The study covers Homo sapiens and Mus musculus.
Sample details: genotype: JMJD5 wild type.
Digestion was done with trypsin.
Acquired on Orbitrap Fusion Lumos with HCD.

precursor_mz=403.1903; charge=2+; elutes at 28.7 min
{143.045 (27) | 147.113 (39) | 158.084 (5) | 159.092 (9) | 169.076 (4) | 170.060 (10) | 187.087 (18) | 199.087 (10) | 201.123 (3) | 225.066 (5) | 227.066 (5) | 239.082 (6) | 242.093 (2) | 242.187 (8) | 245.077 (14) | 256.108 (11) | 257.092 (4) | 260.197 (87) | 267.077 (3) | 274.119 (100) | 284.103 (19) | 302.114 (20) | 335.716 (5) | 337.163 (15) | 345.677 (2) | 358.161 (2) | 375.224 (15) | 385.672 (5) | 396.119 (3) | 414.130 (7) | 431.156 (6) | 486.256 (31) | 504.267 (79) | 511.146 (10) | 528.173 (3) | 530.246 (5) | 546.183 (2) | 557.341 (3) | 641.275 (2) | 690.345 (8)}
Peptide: M[Oxidation]PGEDLK - fair, 75%
Ions assigned:
y1 147.113
internal-ED-H2O 227.066
y2-H2O 242.187
internal-ED 245.077
y2 260.197
a3 274.119
b3-H2O 284.103
b3 302.114
internal-EDL 358.161
y3 375.224
b4 431.156
y4-H2O 486.256
y4 504.267
b5-H2O 528.173
b5 546.183